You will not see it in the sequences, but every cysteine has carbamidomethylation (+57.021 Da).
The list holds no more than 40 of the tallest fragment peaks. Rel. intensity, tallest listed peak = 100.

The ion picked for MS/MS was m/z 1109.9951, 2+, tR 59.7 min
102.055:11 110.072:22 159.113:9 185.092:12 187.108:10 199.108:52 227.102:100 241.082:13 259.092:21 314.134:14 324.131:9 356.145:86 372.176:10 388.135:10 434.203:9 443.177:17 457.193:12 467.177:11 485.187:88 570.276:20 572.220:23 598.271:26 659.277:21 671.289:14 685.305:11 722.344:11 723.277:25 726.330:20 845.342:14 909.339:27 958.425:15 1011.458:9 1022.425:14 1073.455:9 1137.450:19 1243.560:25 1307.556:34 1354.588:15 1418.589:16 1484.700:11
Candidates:
- VSPEEELQGLDIGEHGM[+15.9949]EAY [0.90]
PTMs: oxidation on M17
Molecular formula: C94H143N23O37S
Theoretical neutral mass: 2217.9736 Da
Matched intensity: 64%
Termini: one end was not made by the enzyme
Order not shown by the fragments: V1-S2, P3-E6, L7-Q8, G9-L10, G13-E14, H15-Y20
Annotated peaks: 723.277: y(6), 909.339: y(8), 1022.425: y(9), 1137.450: y(10), 1307.556: y(12), 187.108: b(2), 671.289: b(6), 659.277: y(6)-CH4SO, 845.342: y(8)-CH4SO, 958.425: y(9)-CH4SO, 1073.455: y(10)-CH4SO, 1243.560: y(12)-CH4SO, 1418.589: y(13)-NH3, 1484.700: y(14)-CH4SO, 159.113: a(2), 314.134: int(SPE), 324.131: int(GEH), 356.145: int(PEE), 372.176: int(EEL), 388.135: int(EEE), 443.177: int(SPEE), 485.187: int(PEEE), 598.271: int(PEEEL), 726.330: int(PEEELQ), 102.055: Imm-E, 110.072: Imm-H

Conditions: The specimen is from Synechococcus elongatus PCC 7942 = FACHB-805. Experimental condition: strain: PCC 7942; material: isolated thylakoid membranes; genotype: wild type; medium: BG11; treatment: growth light (40 µmol photons m-2 s-1); time: 14 days. Digestion was done with trypsin. The data come from Q Exactive.